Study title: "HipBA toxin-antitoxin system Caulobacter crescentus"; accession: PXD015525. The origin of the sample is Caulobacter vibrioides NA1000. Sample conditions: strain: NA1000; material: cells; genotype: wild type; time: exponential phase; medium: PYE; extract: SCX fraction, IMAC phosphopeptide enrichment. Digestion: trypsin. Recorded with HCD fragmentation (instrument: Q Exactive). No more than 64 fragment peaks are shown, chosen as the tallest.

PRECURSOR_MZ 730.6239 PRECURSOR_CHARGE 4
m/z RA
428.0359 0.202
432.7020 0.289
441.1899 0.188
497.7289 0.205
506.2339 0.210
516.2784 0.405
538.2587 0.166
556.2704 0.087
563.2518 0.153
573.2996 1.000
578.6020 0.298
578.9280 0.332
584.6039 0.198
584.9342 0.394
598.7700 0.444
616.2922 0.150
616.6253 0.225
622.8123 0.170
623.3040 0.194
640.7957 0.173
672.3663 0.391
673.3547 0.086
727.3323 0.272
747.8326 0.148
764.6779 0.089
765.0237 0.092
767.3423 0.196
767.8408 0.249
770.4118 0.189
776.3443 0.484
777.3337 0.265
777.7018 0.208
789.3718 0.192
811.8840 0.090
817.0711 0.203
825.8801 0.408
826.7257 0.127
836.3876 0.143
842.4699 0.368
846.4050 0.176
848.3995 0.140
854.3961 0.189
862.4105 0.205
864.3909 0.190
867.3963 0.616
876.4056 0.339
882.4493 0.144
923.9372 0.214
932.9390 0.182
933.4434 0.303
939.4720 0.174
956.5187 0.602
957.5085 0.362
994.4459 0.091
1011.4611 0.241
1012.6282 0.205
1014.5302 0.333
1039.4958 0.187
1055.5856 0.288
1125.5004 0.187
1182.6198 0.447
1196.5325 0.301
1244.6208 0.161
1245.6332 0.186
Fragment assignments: 516.2784 is y5 | 573.2996 is y6 | 672.3663 is y7 | 842.4699 is y9 | 956.5187 is y10 | 1055.5856 is y11 | 441.1899 is b7^2+ | 994.4459 is b8 | 497.7289 is b8^2+ | 1125.5004 is b9 | 563.2518 is b9^2+ | 1196.5325 is b10 | 598.7700 is b10^2+ | 747.8326 is b14^2+ | 776.3443 is b15^2+ | 825.8801 is b16^2+ | 876.4056 is b17^2+ | 584.6039 is b17^3+ | 932.9390 is b18^2+ | 1039.4958 is b20^2+ | 556.2704 is y6-17 | 1245.6332 is y26-17^2+ | 767.3423 is b15-18^2+ | 767.8408 is b15-17^2+ | 867.3963 is b17-18^2+ | 923.9372 is b18-18^2+ | 584.9342 is b17^3+ isotope | 933.4434 is b18^2+ isotope
Candidate sequences:
1. HQM[+15.9949]PAYHLMAPGGSGVTLVNIGVGPSNAK (prob. 0.98)
Elemental formula: C127H203N37O38S2
Monoisotopic mass: 2918.4531 Da
Error: +4.6 ppm
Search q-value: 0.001
Order not shown by the fragments: H1-H7, P11-S14, I21-G22, P25-K29